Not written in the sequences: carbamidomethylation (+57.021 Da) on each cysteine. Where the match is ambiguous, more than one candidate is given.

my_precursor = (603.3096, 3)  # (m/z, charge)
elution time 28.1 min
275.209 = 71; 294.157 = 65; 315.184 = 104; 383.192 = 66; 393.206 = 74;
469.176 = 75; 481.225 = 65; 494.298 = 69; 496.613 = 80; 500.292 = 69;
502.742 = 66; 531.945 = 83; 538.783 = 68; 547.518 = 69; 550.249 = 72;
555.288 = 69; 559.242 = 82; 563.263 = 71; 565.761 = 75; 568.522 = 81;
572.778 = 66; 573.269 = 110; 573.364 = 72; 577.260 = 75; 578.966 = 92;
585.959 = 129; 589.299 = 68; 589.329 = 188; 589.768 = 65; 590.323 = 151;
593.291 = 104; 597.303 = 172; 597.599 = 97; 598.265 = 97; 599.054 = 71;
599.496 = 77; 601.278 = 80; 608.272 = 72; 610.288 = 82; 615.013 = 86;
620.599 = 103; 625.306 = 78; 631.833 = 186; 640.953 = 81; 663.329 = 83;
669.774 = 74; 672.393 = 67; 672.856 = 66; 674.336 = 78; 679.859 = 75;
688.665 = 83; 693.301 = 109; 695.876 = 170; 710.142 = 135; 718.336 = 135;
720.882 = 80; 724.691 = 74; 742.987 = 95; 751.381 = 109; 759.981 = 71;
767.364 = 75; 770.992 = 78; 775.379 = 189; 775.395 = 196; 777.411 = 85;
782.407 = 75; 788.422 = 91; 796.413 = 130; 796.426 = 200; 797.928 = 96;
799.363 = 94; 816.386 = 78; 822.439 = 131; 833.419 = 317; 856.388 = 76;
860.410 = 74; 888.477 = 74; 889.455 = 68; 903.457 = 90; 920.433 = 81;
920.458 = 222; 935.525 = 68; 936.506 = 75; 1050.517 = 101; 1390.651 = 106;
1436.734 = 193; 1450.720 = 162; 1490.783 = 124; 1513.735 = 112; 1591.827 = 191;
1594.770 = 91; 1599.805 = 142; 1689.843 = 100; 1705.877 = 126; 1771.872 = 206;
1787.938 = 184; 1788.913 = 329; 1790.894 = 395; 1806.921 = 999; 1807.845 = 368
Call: TDTTKLDISNEEWKK
Confidence: very strong, 99%
Modified residues: none; Calculated monoisotopic mass: 1806.9000 Da; Explained intensity: 17%; Bonds covered: 7 of 14; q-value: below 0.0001
Labelled peaks: 275.209 = y2, 590.323 = y4, 833.419 = y6, 920.458 = y7, 1490.783 = y12, 1591.827 = y13, 796.426 = y13^2+, 775.379 = b7, 888.477 = b8, 767.364 = b13^2+, 816.386 = y6-17, 1689.843 = y14-17, 601.278 = b11-17^2+, 597.303 = precursor-18^3+

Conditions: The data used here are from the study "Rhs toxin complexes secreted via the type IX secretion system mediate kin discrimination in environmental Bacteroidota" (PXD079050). Sample source (organism): Chryseobacterium nematophagum. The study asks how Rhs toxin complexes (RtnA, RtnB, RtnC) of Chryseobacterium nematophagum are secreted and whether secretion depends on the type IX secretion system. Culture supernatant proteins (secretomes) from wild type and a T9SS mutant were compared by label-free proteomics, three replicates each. Conditions of this sample: material: culture supernatant (secreted proteins); time: overnight culture; extract: TCA precipitation. The enzyme used for digestion was trypsin. Instrument | timsTOF HT.